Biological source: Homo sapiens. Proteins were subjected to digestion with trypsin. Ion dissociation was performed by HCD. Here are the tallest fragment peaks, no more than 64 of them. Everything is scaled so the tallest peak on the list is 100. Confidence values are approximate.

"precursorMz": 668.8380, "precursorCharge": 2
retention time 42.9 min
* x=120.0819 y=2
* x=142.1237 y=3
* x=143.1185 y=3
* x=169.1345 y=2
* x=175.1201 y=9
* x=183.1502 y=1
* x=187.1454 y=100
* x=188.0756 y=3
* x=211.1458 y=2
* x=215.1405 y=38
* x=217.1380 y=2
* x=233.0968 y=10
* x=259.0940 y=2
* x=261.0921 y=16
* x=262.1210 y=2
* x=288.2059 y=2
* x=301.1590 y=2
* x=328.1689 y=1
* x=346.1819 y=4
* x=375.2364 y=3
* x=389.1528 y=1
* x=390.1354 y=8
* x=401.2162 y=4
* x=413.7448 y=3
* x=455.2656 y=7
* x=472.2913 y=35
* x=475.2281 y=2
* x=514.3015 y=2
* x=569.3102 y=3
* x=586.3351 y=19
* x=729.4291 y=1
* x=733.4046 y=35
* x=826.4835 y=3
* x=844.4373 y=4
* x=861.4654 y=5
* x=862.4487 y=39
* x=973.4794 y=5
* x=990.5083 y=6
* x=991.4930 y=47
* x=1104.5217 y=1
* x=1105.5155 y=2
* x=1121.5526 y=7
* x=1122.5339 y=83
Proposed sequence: TIMEQ[Deamidated]FNPSLR
Assignment confidence: 0.99
Modifications: deamidation on Q5
Formula: C58H93N15O19S
Bonds covered: 9 of 10
Protein match: BAR/IMD domain-containing adapter protein 2 (BAIAP2, Q9UQB8)
Residues: 19-29
Species: Homo sapiens
Order not shown by the fragments: T1-I2
Labelled peaks: 175.1201 [y1]; 288.2059 [y2]; 375.2364 [y3]; 472.2913 [y4]; 586.3351 [y5]; 733.4046 [y6]; 862.4487 [y7]; 991.4930 [y8]; 1122.5339 [y9]; 215.1405 [b2]; 346.1819 [b3]; 475.2281 [b4]; 455.2656 [y4-NH3]; 569.3102 [y5-NH3]; 844.4373 [y7-H2O]; 973.4794 [y8-H2O]; 1104.5217 [y9-H2O]; 1105.5155 [y9-NH3]; 328.1689 [b3-H2O]; 187.1454 [a2]; 233.0968 [ME-CO internal]; 259.0940 [EQ[Deamidated] internal]; 261.0921 [ME internal]; 262.1210 [FN internal]; 390.1354 [MEQ[Deamidated] internal]; 120.0819 [imm(F)]